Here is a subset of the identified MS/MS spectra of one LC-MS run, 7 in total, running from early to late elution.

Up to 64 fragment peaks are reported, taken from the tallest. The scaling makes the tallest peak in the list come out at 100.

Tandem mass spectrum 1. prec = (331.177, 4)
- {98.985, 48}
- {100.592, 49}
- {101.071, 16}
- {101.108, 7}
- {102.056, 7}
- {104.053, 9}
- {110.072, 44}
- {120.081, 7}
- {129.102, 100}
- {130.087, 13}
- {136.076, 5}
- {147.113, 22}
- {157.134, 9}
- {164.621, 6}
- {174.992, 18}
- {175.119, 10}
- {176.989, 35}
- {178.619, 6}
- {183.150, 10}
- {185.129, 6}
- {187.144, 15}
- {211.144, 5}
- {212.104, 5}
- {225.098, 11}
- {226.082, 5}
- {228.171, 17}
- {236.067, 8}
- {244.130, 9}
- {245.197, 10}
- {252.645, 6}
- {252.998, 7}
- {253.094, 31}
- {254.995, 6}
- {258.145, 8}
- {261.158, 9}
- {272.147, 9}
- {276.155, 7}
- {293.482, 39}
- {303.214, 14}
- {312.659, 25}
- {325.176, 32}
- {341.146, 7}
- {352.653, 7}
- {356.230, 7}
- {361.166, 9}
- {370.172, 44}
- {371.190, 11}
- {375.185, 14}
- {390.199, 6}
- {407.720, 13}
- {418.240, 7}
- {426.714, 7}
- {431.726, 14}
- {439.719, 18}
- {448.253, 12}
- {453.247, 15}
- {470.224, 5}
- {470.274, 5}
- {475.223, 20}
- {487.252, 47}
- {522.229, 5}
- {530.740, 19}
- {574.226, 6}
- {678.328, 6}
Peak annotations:
147.113 → y1
276.155 → y2
390.199 → y3
487.252 → y4
244.130 → y4^2+
312.659 → y5^2+
370.172 → y6^2+
426.714 → y7^2+
228.171 → b2
356.230 → b3
178.619 → b3^2+
470.274 → b4
129.102 → y1-18
130.087 → y1-17
258.145 → y2-18
470.224 → y4-17
361.166 → y6-18^2+
475.223 → y8-17^2+
211.144 → b2-17
453.247 → b4-17
101.108 → a1
341.146 → internal PNE
101.071 → Q immonium
102.056 → E immonium
110.072 → H immonium
Peptide matches:
1) KVQNLDHPNEK: very high, 99%
Elemental formula: C56H92N18O19
Calculated mass: 1320.6786 Da
Explained intensity: 45%
Backbone bonds with an ion: 9 of 10

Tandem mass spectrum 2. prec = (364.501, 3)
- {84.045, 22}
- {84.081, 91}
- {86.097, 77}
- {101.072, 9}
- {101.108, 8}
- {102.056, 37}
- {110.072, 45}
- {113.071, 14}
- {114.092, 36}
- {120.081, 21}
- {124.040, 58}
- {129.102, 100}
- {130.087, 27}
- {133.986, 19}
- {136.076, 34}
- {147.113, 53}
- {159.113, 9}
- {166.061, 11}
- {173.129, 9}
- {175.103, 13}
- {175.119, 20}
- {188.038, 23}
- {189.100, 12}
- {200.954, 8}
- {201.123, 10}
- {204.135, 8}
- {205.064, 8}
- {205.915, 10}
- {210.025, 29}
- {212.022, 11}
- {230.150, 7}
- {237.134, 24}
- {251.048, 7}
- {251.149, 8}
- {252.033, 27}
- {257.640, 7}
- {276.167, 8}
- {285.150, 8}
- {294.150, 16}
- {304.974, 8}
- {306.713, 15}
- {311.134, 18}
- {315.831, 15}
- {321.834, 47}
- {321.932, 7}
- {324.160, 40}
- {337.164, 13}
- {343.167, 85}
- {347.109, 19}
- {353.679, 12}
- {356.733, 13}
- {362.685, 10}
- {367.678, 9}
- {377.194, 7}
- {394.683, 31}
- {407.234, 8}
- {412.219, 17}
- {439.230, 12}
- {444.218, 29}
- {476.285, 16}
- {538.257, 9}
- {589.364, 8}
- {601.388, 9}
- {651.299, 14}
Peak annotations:
147.113 → y1
294.150 → y2
407.234 → y3
651.299 → y5
394.683 → y6^2+
444.218 → y7^2+
205.064 → b2
129.102 → y1-18
130.087 → y1-17
230.150 → y2-64
362.685 → y6-64^2+
412.219 → y7-64^2+
377.194 → b4-64
343.167 → precursor-64^3+
84.045 → E-18 immonium
84.081 → K-17 immonium
86.097 → L/I immonium
101.108 → K immonium
102.056 → E immonium
110.072 → H immonium
Peptide matches:
1) GM(+15.99)VHEDLM(+15.99)K: very high, 99%
Elemental formula: C44H74N12O16S2
Calculated mass: 1090.4787 Da
Explained intensity: 49%
Backbone bonds with an ion: 6 of 8

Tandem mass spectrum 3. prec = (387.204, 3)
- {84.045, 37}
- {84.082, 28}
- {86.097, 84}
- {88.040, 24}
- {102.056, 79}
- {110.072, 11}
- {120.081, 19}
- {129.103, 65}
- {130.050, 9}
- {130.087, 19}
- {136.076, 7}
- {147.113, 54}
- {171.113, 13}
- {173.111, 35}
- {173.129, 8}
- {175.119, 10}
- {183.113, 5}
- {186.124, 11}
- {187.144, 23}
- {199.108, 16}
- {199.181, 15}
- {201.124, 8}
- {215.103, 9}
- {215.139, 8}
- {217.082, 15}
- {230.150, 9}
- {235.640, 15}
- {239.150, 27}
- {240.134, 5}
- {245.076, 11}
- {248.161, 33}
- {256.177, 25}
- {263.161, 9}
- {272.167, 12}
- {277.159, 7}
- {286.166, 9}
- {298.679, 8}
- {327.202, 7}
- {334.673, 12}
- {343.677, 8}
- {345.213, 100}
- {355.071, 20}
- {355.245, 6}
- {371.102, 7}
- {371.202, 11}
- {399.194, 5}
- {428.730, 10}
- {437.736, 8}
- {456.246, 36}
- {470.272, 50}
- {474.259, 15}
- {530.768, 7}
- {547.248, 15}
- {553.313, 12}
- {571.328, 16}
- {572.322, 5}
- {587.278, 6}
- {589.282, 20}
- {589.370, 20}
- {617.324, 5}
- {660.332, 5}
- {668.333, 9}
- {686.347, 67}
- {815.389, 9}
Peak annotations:
147.113 → y1
248.161 → y2
345.213 → y3
173.111 → y3^2+
474.259 → y4
589.282 → y5
530.768 → y9^2+
256.177 → b2
355.245 → b3
470.272 → b4
235.640 → b4^2+
286.166 → b5^2+
686.347 → b6
343.677 → b6^2+
815.389 → b7
129.103 → y1-18
130.087 → y1-17
230.150 → y2-18
327.202 → y3-18
456.246 → y4-18
239.150 → b2-17
120.081 → b2-17^2+
553.313 → b5-18
277.159 → b5-18^2+
668.333 → b6-18
334.673 → b6-18^2+
399.194 → b7-18^2+
171.113 → internal PT-28
199.108 → internal PT
215.103 → internal VD
217.082 → internal DT
245.076 → internal DE
371.202 → internal RVD
84.045 → E-18 immonium
84.082 → K-17 immonium
88.040 → D immonium
102.056 → E immonium
Peptide matches:
1) VRVDTDEPTK: very high, 99%
Elemental formula: C48H82N14O19
Calculated mass: 1158.5881 Da
Explained intensity: 73%
Backbone bonds with an ion: 9 of 9

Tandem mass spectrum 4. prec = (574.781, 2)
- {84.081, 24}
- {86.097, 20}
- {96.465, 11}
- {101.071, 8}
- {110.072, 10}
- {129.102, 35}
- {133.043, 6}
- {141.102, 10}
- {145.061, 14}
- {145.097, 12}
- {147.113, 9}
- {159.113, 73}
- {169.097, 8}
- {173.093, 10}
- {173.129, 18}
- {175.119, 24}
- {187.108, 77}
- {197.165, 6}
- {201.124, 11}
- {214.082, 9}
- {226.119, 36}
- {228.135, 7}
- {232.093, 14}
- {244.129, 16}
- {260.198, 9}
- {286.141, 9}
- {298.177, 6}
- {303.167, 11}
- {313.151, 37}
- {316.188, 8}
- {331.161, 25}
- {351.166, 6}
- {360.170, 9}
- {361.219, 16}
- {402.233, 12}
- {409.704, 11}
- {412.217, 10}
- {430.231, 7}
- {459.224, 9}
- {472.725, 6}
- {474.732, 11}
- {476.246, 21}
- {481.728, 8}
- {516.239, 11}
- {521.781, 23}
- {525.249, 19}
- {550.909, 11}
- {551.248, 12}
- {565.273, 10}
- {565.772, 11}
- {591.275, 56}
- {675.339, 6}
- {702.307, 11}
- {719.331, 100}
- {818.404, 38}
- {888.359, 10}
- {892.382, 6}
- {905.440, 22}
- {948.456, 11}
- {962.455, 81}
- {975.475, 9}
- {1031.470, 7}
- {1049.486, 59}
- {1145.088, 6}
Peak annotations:
175.119 → y1
361.219 → y3
476.246 → y4
591.275 → y5
719.331 → y6
360.170 → y6^2+
818.404 → y7
409.704 → y7^2+
905.440 → y8
962.455 → y9
481.728 → y9^2+
1049.486 → y10
525.249 → y10^2+
187.108 → b2
244.129 → b3
331.161 → b4
430.231 → b5
459.224 → y4-17
702.307 → y6-17
351.166 → y6-18^2+
472.725 → y9-18^2+
1031.470 → y10-18
516.239 → y10-18^2+
169.097 → b2-18
226.119 → b3-18
313.151 → b4-18
412.217 → b5-18
159.113 → a2
303.167 → a4
402.233 → a5
565.772 → precursor-18^2+
145.061 → internal SG
214.082 → internal SGS-18
228.135 → internal VQ
232.093 → internal SGS
101.071 → Q immonium
Peptide matches:
1) VSGSVQDDSVR: very high, 99%
Elemental formula: C45H77N15O20
Calculated mass: 1147.5469 Da
Explained intensity: 73%
Backbone bonds with an ion: 9 of 10

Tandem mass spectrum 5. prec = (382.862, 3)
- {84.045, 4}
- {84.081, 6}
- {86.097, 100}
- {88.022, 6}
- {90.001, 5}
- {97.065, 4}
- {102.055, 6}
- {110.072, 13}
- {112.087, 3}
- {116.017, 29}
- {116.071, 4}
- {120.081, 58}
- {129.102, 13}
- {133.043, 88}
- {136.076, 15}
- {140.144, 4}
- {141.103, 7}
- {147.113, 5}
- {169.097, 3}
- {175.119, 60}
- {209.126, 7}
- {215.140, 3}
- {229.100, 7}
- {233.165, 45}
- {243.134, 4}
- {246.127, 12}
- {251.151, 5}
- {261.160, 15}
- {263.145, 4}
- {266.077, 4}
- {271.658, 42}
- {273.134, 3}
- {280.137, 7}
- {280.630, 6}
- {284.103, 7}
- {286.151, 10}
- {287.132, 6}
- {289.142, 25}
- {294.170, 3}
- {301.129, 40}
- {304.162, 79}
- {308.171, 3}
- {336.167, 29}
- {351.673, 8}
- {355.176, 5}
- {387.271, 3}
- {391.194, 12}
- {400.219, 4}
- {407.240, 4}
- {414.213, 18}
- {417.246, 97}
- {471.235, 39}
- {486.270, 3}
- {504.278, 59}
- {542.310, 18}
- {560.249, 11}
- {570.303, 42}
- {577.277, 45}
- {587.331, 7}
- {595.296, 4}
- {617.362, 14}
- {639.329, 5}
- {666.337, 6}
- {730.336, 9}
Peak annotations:
175.119 → y1
304.162 → y2
417.246 → y3
209.126 → y3^2+
577.277 → y4
289.142 → y4^2+
301.129 → b2
414.213 → b3
471.235 → b4
570.303 → b5
730.336 → b6
286.151 → y2-18
287.132 → y2-17
400.219 → y3-17
560.249 → y4-17
280.137 → y4-18^2+
280.630 → y4-17^2+
273.134 → a2
542.310 → a5
215.140 → internal IE-28
243.134 → internal IE
251.151 → internal HL
308.171 → internal HLG
407.240 → internal HLGV
84.045 → E-18 immonium
86.097 → L/I immonium
102.055 → E immonium
110.072 → H immonium
112.087 → R-17 immonium
133.043 → C(cam) immonium
136.076 → Y immonium
Peptide matches:
1) YHLGVC(+57.02)IER: very high, 99%
Elemental formula: C50H79N15O14S
Calculated mass: 1145.5652 Da
Explained intensity: 64%
Backbone bonds with an ion: 7 of 8

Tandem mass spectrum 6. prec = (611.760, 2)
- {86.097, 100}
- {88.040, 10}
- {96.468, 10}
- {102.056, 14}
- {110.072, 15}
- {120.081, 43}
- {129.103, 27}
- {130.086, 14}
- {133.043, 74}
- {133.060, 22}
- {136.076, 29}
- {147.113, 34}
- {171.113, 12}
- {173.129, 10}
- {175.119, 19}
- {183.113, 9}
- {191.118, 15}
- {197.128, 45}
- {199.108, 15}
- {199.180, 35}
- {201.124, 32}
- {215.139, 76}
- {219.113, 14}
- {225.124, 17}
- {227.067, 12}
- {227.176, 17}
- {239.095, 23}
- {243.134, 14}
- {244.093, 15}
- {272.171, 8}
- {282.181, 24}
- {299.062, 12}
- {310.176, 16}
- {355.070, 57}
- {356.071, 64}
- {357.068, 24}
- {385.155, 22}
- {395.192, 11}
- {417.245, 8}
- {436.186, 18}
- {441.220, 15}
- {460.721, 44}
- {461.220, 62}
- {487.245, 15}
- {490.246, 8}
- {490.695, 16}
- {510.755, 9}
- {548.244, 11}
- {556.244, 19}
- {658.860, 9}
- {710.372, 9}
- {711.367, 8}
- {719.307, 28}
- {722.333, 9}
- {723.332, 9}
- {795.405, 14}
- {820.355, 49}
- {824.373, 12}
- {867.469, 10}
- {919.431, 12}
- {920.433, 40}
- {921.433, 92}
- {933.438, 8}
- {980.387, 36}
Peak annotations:
147.113 → y1
310.176 → y2
441.220 → y3
556.244 → y4
719.307 → y5
820.355 → y6
980.387 → y7
490.695 → y7^2+
243.134 → b2
129.103 → y1-18
130.086 → y1-17
225.124 → b2-18
385.155 → b3-18
102.056 → a1
215.139 → a2
86.097 → L/I immonium
88.040 → D immonium
133.043 → C(cam) immonium
136.076 → Y immonium
Peptide matches:
1) ELC(+57.02)TYDMYK: very high, 99%
Elemental formula: C53H79N11O18S2
Calculated mass: 1221.5046 Da
Explained intensity: 39%
Backbone bonds with an ion: 7 of 8

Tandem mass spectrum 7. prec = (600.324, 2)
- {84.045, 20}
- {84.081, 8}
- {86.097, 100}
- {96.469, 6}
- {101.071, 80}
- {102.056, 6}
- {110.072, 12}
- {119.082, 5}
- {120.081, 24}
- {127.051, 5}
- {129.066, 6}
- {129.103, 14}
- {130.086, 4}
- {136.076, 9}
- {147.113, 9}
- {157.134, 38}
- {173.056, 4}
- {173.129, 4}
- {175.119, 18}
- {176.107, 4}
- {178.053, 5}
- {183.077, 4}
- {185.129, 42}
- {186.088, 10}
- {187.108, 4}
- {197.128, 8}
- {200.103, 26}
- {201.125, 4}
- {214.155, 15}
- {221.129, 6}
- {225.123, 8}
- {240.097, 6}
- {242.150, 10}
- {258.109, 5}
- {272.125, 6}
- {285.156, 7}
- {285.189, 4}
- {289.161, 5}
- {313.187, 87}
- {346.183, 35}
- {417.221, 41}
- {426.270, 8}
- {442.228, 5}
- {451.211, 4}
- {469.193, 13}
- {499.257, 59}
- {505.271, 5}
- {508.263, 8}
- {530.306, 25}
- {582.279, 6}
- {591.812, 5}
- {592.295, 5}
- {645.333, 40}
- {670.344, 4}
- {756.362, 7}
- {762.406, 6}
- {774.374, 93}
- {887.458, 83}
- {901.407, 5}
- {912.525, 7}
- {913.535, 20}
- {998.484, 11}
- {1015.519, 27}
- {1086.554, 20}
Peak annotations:
175.119 → y1
289.161 → y2
346.183 → y3
417.221 → y4
530.306 → y5
645.333 → y6
774.374 → y7
887.458 → y8
1015.519 → y9
508.263 → y9^2+
1086.554 → y10
185.129 → b2
313.187 → b3
426.270 → b4
670.344 → b6
756.362 → y7-18
998.484 → y9-17
499.257 → y9-18^2+
157.134 → a2
285.189 → a3
591.812 → precursor-17^2+
129.066 → internal AG
200.103 → internal AQ
214.155 → internal QI-28
242.150 → internal QI
442.228 → internal AQIE
84.045 → E-18 immonium
86.097 → L/I immonium
101.071 → Q immonium
102.056 → E immonium
Peptide matches:
1) IAQIEDLAGNR: very high, 99%
Elemental formula: C50H86N16O18
Calculated mass: 1198.6306 Da
Explained intensity: 79%
Backbone bonds with an ion: 10 of 10

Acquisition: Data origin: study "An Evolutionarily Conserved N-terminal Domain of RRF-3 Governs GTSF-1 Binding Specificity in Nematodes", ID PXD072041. Organisms in this study: Caenorhabditis briggsae and Pristionchus pacificus. Gravid adult lysate immunoprecipitation; short SDS-PAGE run, in-gel trypsin digestion, StageTip desalting; nano-LC C18 94 min gradient on Q Exactive Plus, top 10 data-dependent acquisition, label-free quantification with MaxQuant. The sample: material: whole animals (gravid adults); genotype: wild type; treatment: IgG control (rabbit IgG); time: adult; extract: immunoprecipitation. Proteins were proteolysed with trypsin. Peptides were fragmented with HCD and the spectra were recorded on Q Exactive Plus.